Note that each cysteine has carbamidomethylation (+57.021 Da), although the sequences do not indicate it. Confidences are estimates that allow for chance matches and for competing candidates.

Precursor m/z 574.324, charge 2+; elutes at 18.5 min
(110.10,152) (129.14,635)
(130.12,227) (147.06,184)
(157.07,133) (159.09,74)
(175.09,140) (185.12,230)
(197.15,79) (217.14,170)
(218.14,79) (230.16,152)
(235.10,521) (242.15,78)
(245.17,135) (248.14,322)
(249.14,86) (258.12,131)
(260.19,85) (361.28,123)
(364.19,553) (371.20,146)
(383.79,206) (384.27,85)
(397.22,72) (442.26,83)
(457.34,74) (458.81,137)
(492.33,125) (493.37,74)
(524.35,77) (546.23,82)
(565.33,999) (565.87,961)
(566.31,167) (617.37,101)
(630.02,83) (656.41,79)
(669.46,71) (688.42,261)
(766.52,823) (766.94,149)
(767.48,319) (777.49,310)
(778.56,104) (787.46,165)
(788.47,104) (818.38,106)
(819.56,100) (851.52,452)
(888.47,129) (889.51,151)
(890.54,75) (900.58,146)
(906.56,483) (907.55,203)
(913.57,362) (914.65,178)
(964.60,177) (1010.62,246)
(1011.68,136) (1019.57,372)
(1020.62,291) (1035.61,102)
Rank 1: KLEAVDMITK (high, 99%)
Calculated mass: 1146.6318 Da | Explained intensity: 42% | Cleavages seen: 8 of 9 | Protein's organism: Nitrosopumilus maritimus | Precursor neutral mass: 1146.633 Da
Ion assignments:
y1 147.06
y2 248.14
y3 361.28
y4 492.33
y7 777.49
y8 906.56
y9 1019.57
b2 242.15
b3 371.20
b4 442.26
b6 656.41
b7 787.46
b8 900.58
y1-H2O 129.14
y2-H2O 230.16
y6-H2O 688.42
y8-H2O 888.47
y8-NH3 889.51
b5-NH3 524.35
p-H2O^2 565.33
y7+i 778.56
b7+i 788.47
y8-NH3+i 890.54
y8+i 907.55
y9+i 1020.62

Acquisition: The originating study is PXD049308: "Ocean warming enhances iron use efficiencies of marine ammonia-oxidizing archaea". The biological source of the sample is Nitrosopumilus maritimus SCM1. Experimental condition: strain: SCM1; material: whole cells; medium: trace metal clean medium with 1 mM ammonia. Proteolytic enzyme: trypsin. Mass spectrometer: Orbitrap Fusion. The fragment scans are low resolution (about ±0.5 m/z).